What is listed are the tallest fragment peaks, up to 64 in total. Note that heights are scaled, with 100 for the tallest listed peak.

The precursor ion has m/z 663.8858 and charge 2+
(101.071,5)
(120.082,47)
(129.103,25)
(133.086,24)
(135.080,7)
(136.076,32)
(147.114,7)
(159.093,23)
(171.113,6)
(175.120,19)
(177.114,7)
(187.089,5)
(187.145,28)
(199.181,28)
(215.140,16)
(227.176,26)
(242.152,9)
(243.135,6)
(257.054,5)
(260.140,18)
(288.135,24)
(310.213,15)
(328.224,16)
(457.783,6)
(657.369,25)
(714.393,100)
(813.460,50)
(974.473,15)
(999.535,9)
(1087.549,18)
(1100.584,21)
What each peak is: y1+ at 175.120 | y6+ at 657.369 | y7+ at 714.393 | y8+ at 813.460 | y9+ at 999.535 | y10+ at 1100.584 | b2+ at 227.176 | b3+ at 328.224 | b3-H2O+ at 310.213 | a2+ at 199.181 | LT-CO internal at 187.145 | LT internal at 215.140 | TW-CO internal at 260.140 | TW internal at 288.135 | Imm-W at 159.093
Possible sequences: {"ILTWVGPLTNGR": "99%"}
PTMs: none
Bond coverage: 6 of 11
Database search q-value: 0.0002
Protein: Dual specificity protein kinase shkB (shkB, Q54IP4)
Position in protein: 509-520
Organism: Dictyostelium discoideum
Precursor neutral mass: 1325.757 Da

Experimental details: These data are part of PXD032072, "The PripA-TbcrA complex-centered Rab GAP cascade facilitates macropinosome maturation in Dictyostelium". Species sampled: Dictyostelium discoideum. The protein sample was treated with trypsin for digestion. MS/MS on Q Exactive, fragmentation by HCD.